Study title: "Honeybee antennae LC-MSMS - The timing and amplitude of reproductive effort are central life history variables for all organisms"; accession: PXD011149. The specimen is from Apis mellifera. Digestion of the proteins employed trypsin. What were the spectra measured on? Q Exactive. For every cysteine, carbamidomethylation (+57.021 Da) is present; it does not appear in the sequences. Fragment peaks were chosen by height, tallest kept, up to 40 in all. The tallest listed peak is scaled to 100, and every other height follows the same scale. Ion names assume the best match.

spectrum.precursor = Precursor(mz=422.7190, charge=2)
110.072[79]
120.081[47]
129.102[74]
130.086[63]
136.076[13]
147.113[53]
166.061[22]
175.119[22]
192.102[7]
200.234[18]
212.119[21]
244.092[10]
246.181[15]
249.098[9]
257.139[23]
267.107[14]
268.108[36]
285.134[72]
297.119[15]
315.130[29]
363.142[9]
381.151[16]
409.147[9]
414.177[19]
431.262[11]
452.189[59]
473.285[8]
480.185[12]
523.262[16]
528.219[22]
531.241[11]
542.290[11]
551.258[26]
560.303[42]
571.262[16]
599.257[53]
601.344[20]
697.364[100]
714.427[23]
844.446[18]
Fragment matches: 110.072 -> H immonium; 120.081 -> F immonium; 129.102 -> y1-H2O; 130.086 -> y1-NH3; 147.113 -> y1; 244.092 -> int(EN); 246.181 -> y2; 249.098 -> int(HE-H2O); 257.139 -> a2; 267.107 -> int(HE); 285.134 -> b2; 297.119 -> int(ENA-H2O); 315.130 -> int(ENA); 363.142 -> int(HEN-H2O); 381.151 -> int(HEN); 414.177 -> b3; 431.262 -> y4; 452.189 -> int(HENA); 528.219 -> b4; 542.290 -> y5-H2O; 560.303 -> y5; 571.262 -> a5; 599.257 -> b5; 697.364 -> y6
What it could be:
1. FHENAVK, firm, 99%
Modifications: none
Molecular formula: C38H57N11O11
Error: -0.5 ppm
Matched intensity: 75%
Cleavages seen: 6 of 6
Precursor neutral mass: 843.423 Da
Order not shown by the fragments: none